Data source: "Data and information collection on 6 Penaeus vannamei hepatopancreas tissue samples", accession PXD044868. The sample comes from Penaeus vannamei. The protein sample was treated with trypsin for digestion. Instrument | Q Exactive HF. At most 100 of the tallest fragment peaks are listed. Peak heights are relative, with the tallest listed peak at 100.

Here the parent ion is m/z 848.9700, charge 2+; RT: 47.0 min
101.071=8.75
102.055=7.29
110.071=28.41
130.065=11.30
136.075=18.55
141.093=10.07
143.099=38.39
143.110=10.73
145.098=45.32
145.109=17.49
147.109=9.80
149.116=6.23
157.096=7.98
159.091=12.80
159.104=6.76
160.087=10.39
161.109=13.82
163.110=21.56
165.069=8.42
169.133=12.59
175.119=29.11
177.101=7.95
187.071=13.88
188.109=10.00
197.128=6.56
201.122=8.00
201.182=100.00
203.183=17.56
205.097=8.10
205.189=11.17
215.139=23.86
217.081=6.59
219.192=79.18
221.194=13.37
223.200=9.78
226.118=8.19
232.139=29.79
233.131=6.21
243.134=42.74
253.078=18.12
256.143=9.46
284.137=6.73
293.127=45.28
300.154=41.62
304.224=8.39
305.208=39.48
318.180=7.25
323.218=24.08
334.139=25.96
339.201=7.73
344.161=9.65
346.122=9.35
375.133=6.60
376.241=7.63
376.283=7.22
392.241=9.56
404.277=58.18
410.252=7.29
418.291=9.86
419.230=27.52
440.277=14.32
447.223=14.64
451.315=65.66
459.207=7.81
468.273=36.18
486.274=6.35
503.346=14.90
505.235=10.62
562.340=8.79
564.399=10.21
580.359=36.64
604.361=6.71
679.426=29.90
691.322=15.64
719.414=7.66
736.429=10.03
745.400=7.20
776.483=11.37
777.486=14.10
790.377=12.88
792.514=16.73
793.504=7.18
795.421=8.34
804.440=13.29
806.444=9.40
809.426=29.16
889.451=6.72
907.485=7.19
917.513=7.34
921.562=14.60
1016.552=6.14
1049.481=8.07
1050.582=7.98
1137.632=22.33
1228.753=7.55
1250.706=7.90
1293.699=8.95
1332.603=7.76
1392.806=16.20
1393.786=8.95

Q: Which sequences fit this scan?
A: IEGFLSEELVEK[+304.2054] (99%)

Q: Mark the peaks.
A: y1 (451.315), y2 (580.359), y3 (679.426), y4 (792.514), y5 (921.562), y6 (1050.582), y7 (1137.632), y8 (1250.706), b2 (243.134), b3 (300.154), b4 (447.223), y2-H2O (562.340), a2 (215.139), a4 (419.230), immonium E (102.055)

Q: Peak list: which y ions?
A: y1, y2, y3, y4, y5, y6, y7 and y8.